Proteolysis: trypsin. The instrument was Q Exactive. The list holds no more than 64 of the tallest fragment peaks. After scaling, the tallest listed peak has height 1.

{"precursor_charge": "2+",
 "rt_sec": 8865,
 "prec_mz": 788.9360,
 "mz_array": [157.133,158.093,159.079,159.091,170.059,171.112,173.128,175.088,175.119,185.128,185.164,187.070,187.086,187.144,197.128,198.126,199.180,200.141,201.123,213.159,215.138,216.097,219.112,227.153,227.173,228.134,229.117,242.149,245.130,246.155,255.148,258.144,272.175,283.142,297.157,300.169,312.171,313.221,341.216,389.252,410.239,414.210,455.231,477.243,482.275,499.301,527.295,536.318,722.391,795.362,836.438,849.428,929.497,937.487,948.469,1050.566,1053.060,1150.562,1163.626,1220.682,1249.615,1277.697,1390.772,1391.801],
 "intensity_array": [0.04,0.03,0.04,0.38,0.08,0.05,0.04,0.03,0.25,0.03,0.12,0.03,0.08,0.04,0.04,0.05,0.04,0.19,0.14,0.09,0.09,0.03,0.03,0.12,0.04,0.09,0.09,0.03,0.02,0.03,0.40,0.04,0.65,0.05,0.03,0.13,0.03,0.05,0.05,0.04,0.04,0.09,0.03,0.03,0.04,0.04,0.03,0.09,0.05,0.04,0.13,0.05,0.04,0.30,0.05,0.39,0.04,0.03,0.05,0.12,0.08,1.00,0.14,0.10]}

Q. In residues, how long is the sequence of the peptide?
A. 13 amino acid residues.

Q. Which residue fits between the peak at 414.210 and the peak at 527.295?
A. Taking the difference yields 113.085, in agreement with leucine or isoleucine (L/I), residue mass 113.084.

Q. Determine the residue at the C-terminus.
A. Arginine (R).

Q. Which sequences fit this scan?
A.
1) WLGGILTNWFTIR (very high, 99%)

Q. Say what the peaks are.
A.
175.12,y1 +R
389.25,y3 +TI
536.32,y4 +F
722.39,y5 +W
836.44,y6 +N
937.49,y7 +T
1050.57,y8 +L
1220.68,y10 +GI
1277.70,y11 +G
1390.77,y12 +L
300.17,b2 +WL
414.21,b4 +GG
527.30,b5 +I
158.09,y1-NH3
272.18,a2
499.30,a5
171.11,LG internal
187.14,LT-CO internal
197.13,LT-H2O internal
199.18,IL-CO internal
215.14,LT internal
216.10,TN internal
227.17,IL internal
228.13,LGG internal
341.22,LGGI internal
159.09,immonium W

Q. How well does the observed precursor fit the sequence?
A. Using the theoretical m/z of 788.9354, one obtains an error of +0.8 ppm.

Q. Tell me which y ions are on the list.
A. y1, y3, y4, y5, y6, y7, y8, y10, y11 and y12.

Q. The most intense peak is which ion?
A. The signal at m/z 1277.697 corresponds to y11, namely the last 11 residues (GGILTNWFTIR), charge 1+.